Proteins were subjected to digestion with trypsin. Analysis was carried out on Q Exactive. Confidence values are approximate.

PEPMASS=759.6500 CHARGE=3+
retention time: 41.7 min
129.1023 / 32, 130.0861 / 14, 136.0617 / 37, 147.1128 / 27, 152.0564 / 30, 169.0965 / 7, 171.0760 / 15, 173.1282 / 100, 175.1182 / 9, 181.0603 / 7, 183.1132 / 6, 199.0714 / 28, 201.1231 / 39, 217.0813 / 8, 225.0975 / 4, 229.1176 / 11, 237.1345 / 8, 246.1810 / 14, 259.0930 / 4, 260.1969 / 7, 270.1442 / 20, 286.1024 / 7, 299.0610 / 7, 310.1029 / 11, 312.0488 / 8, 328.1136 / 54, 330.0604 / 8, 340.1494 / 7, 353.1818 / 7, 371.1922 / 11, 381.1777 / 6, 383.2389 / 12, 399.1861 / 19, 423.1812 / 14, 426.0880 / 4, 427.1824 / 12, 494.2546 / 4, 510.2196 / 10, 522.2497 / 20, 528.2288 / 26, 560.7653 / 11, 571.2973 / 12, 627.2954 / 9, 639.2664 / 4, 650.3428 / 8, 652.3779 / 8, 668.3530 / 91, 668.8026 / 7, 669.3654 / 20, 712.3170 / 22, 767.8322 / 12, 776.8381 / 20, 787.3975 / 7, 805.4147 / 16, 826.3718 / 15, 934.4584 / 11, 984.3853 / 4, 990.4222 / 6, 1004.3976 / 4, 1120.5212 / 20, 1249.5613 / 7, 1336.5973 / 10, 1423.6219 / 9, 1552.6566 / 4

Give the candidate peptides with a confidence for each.
SLS[+79.9663]EEVESSEGEEHPGMHVK
ID confidence: 0.95
Not ruled out: S[+79.9663]LSEEVESSEGEEHPGMHVK (confidence 0.05)

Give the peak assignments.
173.1282 is a2; 668.3530 is y6; 201.1231 is b2; 129.1023 is y1-H2O; 199.0714 is internal ES-H2O; 147.1128 is y1; 528.2288 is b5-H3PO4; 712.3170 is y13(2+); 1120.5212 is y10; 270.1442 is b3-H3PO4; 522.2497 is internal PGMHV; 776.8381 is y14(2+); 399.1861 is b4-H3PO4; 805.4147 is y7; 826.3718 is y15(2+); 246.1810 is y2; 130.0861 is y1-NH3; 423.1812 is internal HPGM; 383.2389 is y3; 767.8322 is y14-H2O(2+); 571.2973 is y5; 229.1176 is internal EV; 934.4584 is y8; 560.7653 is y10(2+); 1336.5973 is y12; 1423.6219 is y13; 627.2954 is b6-H3PO4; 217.0813 is internal ES; 237.1345 is internal HV; 1249.5613 is y11; 668.8026 is y12(2+); 183.1132 is b2-H2O; 1552.6566 is y14; 259.0930 is internal EE; 426.0880 is internal S[+79.9663]EE